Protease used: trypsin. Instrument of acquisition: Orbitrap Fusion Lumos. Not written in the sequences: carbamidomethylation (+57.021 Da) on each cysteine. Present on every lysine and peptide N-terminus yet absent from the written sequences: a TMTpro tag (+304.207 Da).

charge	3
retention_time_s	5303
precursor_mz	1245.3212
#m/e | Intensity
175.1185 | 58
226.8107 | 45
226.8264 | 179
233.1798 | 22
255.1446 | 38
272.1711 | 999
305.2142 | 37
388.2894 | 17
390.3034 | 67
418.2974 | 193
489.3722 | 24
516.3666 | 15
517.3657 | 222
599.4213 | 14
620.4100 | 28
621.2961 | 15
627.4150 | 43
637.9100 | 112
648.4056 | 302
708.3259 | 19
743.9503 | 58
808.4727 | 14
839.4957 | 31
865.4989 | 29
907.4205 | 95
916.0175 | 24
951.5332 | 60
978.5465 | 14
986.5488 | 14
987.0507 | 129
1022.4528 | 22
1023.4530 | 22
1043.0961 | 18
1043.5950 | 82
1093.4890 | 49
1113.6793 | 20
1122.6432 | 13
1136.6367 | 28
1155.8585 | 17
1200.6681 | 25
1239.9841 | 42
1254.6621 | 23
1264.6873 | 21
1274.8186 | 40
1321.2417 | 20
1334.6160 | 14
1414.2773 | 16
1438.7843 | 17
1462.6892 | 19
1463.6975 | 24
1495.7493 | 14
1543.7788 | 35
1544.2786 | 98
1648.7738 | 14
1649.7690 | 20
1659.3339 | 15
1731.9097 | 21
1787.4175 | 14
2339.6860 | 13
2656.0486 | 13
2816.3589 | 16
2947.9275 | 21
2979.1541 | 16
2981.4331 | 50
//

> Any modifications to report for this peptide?
None to report.

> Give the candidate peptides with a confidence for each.
IVMPPKPDENTAALWQQLADAQSSFDPR (near certain, 99%)

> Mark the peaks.
175.12 → y1
255.14 → y2-NH3
272.17 → y2
305.21 → intact tag
390.30 → a1
418.30 → b1
489.37 → a2
517.37 → b2
620.41 → a3
621.30 → y5
627.42 → int PPK
637.91 → b6^2
648.41 → b3
708.33 → y6
743.95 → b8^2
808.47 → b9^2
839.50 → int PPKPD
865.50 → b10^2
907.42 → y8
916.02 → b11^2
951.53 → b12^2
978.55 → b13-NH3^2
987.05 → b13^2
1022.45 → y9
1023.45 → y9 iso1
1043.60 → b14^2
1093.49 → y10
1136.64 → b15^2
1200.67 → b16^2
1264.69 → b17^2
1274.82 → b6
1321.24 → b18^2
1334.62 → y12
1414.28 → b20^2
1462.69 → y13
1463.70 → y13 iso1
1543.78 → y25^2
1544.28 → y25^2 iso1
1648.77 → y14
1649.77 → y14 iso1
1731.91 → b26^2

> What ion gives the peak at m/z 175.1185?
The ion y1 accounts for m/z 175.1185: the last residue (R), charge 1+.

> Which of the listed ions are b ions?
b1, b2, b3, b6, b8, b9, b10, b11, b12, b13, b14, b15, b16, b17, b18, b20 and b26.

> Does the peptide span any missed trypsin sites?
No, none.